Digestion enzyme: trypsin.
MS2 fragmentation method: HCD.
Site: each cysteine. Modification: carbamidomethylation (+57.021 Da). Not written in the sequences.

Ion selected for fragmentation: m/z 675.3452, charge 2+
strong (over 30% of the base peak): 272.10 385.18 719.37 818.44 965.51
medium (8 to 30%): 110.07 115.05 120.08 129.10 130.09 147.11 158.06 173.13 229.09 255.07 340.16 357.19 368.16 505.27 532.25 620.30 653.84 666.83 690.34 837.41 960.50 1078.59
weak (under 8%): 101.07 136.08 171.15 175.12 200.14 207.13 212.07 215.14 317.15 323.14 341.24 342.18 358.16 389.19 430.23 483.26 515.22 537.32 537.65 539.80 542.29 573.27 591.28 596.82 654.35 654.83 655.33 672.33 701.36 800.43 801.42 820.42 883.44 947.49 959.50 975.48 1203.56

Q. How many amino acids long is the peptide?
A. It contains 11 residues.

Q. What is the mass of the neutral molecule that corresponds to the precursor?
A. 1348.676 Da, from (m/z − 1.00728) × 2.

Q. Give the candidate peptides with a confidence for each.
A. [+43.0058]-NNLFVVDRSDK (confident, 99%)

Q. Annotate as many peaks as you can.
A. imm F at 120.08; y1-H2O at 129.10; y1-NH3 at 130.09; y1 at 147.11; b1 at 158.06; b2-NH3 at 255.07; b2 at 272.10; a3 at 357.19; b3-NH3 at 368.16; b3 at 385.18; y8++ at 483.26; y4 at 505.27; b4-NH3 at 515.22; b4 at 532.25; y9++ at 539.80; y10++ at 596.82; y5 at 620.30; precursor-NH3++ at 666.83; y6-H2O at 701.36; y6 at 719.37; y7-H2O at 800.43; y7-NH3 at 801.42; y7 at 818.44; y8-H2O at 947.49; y8 at 965.51; y9 at 1078.59

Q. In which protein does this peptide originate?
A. AT-rich interactive domain-containing protein 1B (ARID1B, Q8NFD5), residues 1865 to 1875.

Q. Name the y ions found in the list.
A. y1, y4, y5, y6, y7, y8, y9 and y10.